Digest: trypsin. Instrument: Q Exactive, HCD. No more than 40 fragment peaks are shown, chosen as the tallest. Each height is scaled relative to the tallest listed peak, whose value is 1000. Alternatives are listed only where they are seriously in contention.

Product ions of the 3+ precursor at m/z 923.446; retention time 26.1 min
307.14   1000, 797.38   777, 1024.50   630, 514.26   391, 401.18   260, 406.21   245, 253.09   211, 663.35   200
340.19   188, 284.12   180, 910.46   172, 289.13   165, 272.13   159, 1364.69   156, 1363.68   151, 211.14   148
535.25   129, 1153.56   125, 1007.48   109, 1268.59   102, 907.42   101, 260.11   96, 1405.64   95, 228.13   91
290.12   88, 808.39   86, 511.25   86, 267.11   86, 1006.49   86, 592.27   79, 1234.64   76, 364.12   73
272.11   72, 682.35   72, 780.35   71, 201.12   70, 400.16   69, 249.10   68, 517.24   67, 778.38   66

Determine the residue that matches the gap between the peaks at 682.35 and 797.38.
The residue mass of aspartate (D) is 115.03, which matches the gap of 115.03.

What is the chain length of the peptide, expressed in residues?
23 residues.

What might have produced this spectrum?
RDELPADLNPLEHDFVEDKEVC[+57.0215]K
Confidence: 0.99

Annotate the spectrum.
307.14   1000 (y(2)), 797.38   777 (b(7)), 1024.50   630 (b(9)), 514.26   391 (b(4)), 401.18   260 (b(3)), 406.21   245 (y(3)), 253.09   211 (internal HD), 663.35   200 (y(5))
340.19   188 (internal ELP), 284.12   180 (internal PAD), 910.46   172 (b(8)), 289.13   165 (y(2)-H2O), 272.13   159 (b(2)), 1364.69   156 (b(12) 13C), 1363.68   151 (b(12)), 211.14   148 (internal LP)
535.25   129 (y(4)), 1153.56   125 (y(9)), 1007.48   109 (b(9)-NH3), 1268.59   102 (y(10)), 907.42   101 (y(7)), 260.11   96 (internal VC[+57.0215]), 1405.64   95 (y(11)), 228.13   91 (internal LN)
290.12   88 (y(2)-NH3), 808.39   86 (b(14)^2+), 511.25   86 (internal PADLN), 267.11   86 (internal EH), 1006.49   86 (y(8)), 592.27   79 (internal PLEHD), 1234.64   76 (b(11)), 364.12   73 (none)
272.11   72 (none), 682.35   72 (b(6)), 780.35   71 (b(7)-NH3), 201.12   70 (none), 400.16   69 (internal HDF), 249.10   68 (internal EH-H2O), 517.24   67 (y(4)-H2O), 778.38   66 (y(6))

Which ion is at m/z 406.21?
m/z 406.21 is due to y(3), that is, the last 3 residues (VCK), charge 1+.

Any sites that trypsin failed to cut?
Yes, 2: after R1 and K19.

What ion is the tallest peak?
The peak at m/z 307.14 is assigned to y(2), which represents the last 2 residues (CK), charge 1+.

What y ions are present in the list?
y2, y3, y4, y5, y6, y7, y8, y9, y10 and y11.